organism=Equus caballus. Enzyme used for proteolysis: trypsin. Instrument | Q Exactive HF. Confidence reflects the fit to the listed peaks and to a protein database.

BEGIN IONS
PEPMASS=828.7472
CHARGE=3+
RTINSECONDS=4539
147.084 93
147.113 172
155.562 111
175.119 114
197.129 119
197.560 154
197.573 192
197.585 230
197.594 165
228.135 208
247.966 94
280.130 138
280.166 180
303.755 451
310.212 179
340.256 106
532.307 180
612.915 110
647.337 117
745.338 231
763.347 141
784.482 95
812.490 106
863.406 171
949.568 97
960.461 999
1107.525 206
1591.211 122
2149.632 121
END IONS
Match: GIGMGM[+15.9949]TVPISFAVFPSEDGSLQK
Estimated confidence: low
Next best: GIGM[+15.9949]GMTVPISFAVFPSEDGSLQK - very low
From protein: Heme-binding protein 1 (HEBP1, A0A9L0RVR8); Residues: 121-144; Taxon: Equus caballus
Peak annotations (top candidate):
147.113	y1
532.307	y5
647.337	y6
863.406	y8
960.461	y9
1107.525	y10
228.135	b3
763.347	b8
745.338	b8-H2O
197.129	int. VP
310.212	int. VPI